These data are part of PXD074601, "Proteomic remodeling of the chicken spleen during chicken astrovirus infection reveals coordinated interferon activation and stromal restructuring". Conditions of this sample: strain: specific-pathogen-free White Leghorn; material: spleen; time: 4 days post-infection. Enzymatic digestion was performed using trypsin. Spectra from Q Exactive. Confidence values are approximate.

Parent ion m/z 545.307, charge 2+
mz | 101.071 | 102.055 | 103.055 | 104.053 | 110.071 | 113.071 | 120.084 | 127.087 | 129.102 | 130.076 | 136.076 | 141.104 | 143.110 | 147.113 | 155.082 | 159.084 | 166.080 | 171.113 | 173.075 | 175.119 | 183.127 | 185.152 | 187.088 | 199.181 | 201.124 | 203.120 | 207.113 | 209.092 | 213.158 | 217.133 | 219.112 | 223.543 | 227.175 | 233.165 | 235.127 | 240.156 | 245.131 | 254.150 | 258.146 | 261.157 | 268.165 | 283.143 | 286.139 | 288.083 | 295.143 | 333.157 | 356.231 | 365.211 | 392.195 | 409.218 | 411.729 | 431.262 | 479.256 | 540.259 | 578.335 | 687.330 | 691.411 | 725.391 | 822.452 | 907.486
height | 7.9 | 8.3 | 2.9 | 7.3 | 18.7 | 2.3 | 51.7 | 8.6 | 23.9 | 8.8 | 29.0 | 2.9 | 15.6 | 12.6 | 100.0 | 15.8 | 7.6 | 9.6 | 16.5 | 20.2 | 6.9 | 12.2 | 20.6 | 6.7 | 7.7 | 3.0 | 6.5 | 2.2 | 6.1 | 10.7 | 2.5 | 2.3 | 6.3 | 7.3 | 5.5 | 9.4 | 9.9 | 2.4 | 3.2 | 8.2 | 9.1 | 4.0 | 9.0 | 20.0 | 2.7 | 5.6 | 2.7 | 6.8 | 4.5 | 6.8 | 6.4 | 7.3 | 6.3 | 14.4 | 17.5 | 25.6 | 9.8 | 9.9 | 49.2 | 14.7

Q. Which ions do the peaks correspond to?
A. b2 155.08; y7 822.45; y1-H2O 129.10; y5 578.34; y1 147.11; b3 268.17; a2 127.09; Q immonium 101.07; y4 431.26; y7++ 411.73; internal FGQ 333.16; internal PFF 392.20; y3-H2O 356.23

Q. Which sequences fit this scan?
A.
  PGIPFFGQVK, almost certain, 99%

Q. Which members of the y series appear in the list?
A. y1, y4, y5 and y7.

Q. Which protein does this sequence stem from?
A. Alpha-2-macroglobulin (A2M, A0A8V0ZSN0), residues 361 to 370.